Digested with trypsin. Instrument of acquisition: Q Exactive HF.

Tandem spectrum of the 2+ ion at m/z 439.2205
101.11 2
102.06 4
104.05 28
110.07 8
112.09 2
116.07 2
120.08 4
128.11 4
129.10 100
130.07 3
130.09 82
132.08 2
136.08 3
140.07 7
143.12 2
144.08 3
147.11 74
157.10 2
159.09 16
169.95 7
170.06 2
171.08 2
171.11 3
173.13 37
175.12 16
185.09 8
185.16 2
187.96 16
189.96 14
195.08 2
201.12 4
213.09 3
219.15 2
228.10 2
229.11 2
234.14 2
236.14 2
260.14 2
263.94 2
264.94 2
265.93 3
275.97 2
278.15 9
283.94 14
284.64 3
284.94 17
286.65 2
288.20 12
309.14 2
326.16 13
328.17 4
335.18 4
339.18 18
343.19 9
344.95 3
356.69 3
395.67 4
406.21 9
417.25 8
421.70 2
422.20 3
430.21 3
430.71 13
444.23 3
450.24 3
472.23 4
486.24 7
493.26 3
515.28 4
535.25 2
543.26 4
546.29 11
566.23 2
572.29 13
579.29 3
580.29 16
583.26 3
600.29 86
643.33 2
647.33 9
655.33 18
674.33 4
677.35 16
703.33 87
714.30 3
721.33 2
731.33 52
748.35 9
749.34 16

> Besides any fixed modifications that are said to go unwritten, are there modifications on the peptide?
No, there is none to report.

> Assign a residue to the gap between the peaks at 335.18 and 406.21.
The gap amounts to 71.03; the matching residue is alanine (A) at residue mass 71.04.

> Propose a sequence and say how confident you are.
WREAGMK - confident, 99%

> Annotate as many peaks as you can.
{"147.11": "y1", "278.15": "y2", "335.18": "y3", "406.21": "y4", "535.25": "y5", "343.19": "b2", "472.23": "b3", "543.26": "b4", "600.29": "b5", "731.33": "b6", "129.10": "y1-H2O", "130.09": "y1-NH3", "260.14": "y2-H2O", "674.33": "y6-NH3", "326.16": "b2-NH3", "583.26": "b5-NH3", "714.30": "b6-NH3", "444.23": "a3", "515.28": "a4", "572.29": "a5", "703.33": "a6", "430.71": "prec-NH3²⁺", "101.11": "imm(K)", "102.06": "imm(E)", "104.05": "imm(M)", "112.09": "imm(R-NH3)", "159.09": "imm(W)"}

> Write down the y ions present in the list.
y1, y2, y3, y4 and y5.